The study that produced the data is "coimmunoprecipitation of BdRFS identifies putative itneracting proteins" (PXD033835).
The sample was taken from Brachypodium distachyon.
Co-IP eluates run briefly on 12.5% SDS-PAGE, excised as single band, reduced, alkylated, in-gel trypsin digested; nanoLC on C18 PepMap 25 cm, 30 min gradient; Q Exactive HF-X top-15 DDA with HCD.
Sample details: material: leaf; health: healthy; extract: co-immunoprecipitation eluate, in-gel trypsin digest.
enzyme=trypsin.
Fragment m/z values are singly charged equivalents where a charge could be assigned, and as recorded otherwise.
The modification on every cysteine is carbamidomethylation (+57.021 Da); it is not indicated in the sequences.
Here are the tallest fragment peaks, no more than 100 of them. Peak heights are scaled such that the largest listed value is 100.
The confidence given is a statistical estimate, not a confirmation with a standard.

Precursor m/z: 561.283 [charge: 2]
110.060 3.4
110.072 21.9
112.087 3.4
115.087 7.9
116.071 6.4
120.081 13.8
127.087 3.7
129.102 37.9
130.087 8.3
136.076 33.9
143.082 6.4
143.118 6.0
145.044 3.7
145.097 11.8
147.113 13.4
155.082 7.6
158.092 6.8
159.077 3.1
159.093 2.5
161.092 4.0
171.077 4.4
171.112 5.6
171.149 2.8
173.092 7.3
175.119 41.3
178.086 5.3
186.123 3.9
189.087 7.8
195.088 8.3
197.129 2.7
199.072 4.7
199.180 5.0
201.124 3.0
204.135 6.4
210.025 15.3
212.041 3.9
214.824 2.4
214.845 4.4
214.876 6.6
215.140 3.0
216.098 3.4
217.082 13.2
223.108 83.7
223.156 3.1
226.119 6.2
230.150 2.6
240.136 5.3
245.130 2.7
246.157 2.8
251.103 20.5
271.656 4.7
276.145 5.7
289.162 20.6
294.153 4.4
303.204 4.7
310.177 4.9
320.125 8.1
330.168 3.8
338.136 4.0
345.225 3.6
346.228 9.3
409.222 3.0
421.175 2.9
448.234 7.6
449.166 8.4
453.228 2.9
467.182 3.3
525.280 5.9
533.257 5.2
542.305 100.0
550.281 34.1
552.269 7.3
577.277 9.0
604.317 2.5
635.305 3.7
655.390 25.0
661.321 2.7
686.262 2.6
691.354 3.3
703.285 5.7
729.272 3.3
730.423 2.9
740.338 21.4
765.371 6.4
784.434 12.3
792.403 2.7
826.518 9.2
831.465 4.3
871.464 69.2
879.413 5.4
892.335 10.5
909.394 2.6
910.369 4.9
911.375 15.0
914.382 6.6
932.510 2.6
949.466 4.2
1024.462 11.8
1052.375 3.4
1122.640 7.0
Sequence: SYSELPQAAR - 0.99
Monoisotopic mass: 1120.5513 Da
Explained intensity: 48%
Bond coverage: 6 of 9
Protein match: Adenylosuccinate synthetase, chloroplastic (LOC100843709, I1H951)
Residues: 451-460
Order taken from the database: S1-Y2, P6-A8
Peak identities: [(175.12, "y1"), (246.16, "y2"), (542.31, "y5"), (271.66, "y5++"), (655.39, "y6"), (784.43, "y7"), (871.46, "y8"), (251.10, "b2"), (338.14, "b3"), (467.18, "b4"), (158.09, "y1-NH3"), (525.28, "y5-NH3"), (320.13, "b3-H2O"), (449.17, "b4-H2O"), (223.11, "a2"), (115.09, "int. AA-CO"), (143.08, "int. AA"), (189.09, "int. SE-CO"), (199.07, "int. SE-H2O"), (217.08, "int. SE"), (226.12, "int. PQ"), (330.17, "int. SEL"), (112.09, "R-NH3 immonium"), (136.08, "Y immonium")]